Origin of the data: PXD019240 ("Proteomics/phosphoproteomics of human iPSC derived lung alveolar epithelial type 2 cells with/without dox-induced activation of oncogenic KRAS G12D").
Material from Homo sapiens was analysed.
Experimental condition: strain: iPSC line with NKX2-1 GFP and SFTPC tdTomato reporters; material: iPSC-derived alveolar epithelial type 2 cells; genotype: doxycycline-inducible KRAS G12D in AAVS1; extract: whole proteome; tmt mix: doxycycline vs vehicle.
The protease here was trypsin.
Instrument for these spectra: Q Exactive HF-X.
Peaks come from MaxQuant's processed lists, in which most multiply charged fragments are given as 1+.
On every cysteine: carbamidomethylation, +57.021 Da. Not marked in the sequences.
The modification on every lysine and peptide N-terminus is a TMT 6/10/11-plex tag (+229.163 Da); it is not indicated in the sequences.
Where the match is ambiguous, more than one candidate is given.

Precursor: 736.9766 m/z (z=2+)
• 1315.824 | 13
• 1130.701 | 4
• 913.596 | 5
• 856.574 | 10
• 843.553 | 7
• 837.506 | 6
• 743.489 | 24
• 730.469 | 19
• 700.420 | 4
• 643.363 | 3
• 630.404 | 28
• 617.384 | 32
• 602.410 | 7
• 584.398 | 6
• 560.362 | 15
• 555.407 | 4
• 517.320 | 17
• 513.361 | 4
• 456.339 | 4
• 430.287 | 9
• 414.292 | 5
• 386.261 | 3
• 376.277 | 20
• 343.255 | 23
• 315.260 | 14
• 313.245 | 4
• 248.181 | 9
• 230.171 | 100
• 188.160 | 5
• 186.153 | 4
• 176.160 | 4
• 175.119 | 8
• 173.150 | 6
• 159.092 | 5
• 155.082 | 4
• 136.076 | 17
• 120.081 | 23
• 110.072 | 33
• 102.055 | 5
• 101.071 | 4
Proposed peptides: {"LSSLIIGPSK": 0.99}
Calculated mass: 1471.9380 Da; Explained intensity: 65%; Bond coverage: 8 of 9; Protein match: La-related protein 4B (LARP4B, Q92615); Position in protein: 554-563; Measured neutral mass: 1471.939 Da; Order not shown by the fragments: P8-S9
Peak annotations:
376.277: y1 +K
560.362: y3 +PS
617.384: y4 +G
730.469: y5 +I
843.553: y6 +I
1130.701: y9 +SSL
343.255: b1 +L
430.287: b2 +S
517.320: b3 +S
630.404: b4 +L
743.489: b5 +I
856.574: b6 +I
913.596: b7 +G
315.260: a1
602.410: a4
155.082: internal GP
230.171: cleaved tag